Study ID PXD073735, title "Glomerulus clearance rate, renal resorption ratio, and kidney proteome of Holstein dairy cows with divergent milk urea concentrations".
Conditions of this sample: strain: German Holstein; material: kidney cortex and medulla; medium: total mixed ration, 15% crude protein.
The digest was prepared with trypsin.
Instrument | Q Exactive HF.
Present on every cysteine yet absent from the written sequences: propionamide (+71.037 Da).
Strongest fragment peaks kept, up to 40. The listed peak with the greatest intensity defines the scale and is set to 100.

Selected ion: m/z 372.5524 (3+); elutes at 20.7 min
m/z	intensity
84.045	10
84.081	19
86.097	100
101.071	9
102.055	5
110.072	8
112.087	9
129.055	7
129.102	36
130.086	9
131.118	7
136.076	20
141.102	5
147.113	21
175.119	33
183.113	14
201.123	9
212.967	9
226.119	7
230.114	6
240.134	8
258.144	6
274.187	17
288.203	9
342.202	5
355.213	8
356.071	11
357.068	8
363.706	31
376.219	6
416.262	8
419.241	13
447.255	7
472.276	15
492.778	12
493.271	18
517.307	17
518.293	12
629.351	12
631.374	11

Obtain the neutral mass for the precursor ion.
It comes to 1114.635 Da, via (m/z − 1.00728) × 3.

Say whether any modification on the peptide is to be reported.
No.

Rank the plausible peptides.
LQDKLAATQK (99%)

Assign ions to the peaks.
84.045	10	imm(Q-17)
84.081	19	imm(K-17)
86.097	100	imm(L/I)
101.071	9	imm(Q)
102.055	5	?
110.072	8	?
112.087	9	?
129.055	7	?
129.102	36	y1-18
130.086	9	y1-17
131.118	7	?
136.076	20	?
141.102	5	?
147.113	21	y1
175.119	33	?
183.113	14	?
201.123	9	?
212.967	9	?
226.119	7	?
230.114	6	?
240.134	8	?
258.144	6	y2-17
274.187	17	?
288.203	9	?
342.202	5	?
355.213	8	?
356.071	11	?
357.068	8	?
363.706	31	?
376.219	6	y3
416.262	8	?
419.241	13	?
447.255	7	y4
472.276	15	?
492.778	12	y9-18(2+)
493.271	18	y9-17(2+)
517.307	17	?
518.293	12	y5
629.351	12	?
631.374	11	y6

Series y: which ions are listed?
y1, y3, y4, y5 and y6.

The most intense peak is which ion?
m/z 86.097 is labelled imm(L/I), which refers to the immonium ion of leucine or isoleucine.

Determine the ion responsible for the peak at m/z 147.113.
At m/z 147.113: y1, corresponding to the last residue (K), charge 1+.